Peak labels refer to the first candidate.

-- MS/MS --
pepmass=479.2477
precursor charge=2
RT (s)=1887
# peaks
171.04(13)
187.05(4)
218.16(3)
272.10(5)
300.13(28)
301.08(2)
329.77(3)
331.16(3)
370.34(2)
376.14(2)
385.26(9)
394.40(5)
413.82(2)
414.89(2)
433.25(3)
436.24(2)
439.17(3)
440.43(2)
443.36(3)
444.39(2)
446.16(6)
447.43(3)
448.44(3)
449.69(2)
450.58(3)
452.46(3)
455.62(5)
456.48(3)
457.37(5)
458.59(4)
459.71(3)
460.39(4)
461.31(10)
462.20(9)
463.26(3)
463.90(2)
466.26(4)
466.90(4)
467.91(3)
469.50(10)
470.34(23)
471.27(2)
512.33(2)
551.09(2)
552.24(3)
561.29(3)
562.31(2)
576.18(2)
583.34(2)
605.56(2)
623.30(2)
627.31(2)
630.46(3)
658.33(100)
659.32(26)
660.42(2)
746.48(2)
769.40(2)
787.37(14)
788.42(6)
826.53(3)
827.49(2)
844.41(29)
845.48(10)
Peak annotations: y6+ (658.33) | y8+ (844.41) | b3+ (300.13) | y6+ isotope (659.32) | prec-H2O++ (470.34) | y7+ (787.37) | b2+ (171.04) | y8+ isotope (845.48) | y7-H2O++ (385.26) | y7+ isotope (788.42) | y4+ (446.16) | a3+ (272.10) | y5+ (561.29) | y3+ (331.16) | y2+ (218.16) | b5+ (512.33)
Shortlist: {"IGEPDDIAK": 0.99}
Calculated monoisotopic mass: 956.4815 Da
Explained intensity: 65%
Cleavages seen: 7 of 8
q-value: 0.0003
Neutral mass: 956.481 Da
Order not fixed by the main ion series: A8-K9

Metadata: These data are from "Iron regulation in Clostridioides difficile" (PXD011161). The sample was taken from Clostridioides difficile 050-P50-2011. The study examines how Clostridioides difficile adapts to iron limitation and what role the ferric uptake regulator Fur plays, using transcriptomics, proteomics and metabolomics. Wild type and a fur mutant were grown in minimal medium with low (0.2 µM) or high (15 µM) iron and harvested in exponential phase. Sample details: material: cells (cytoplasmic proteome); genotype: wild type; treatment: low iron; dose: 0.2 µM iron; time: exponential growth phase; medium: Clostridium difficile minimal medium (CDMM). Digestion protease: trypsin. Which instrument and fragmentation? LTQ Orbitrap Elite and CID. Fragment masses are of low resolution, good to about 0.5 m/z.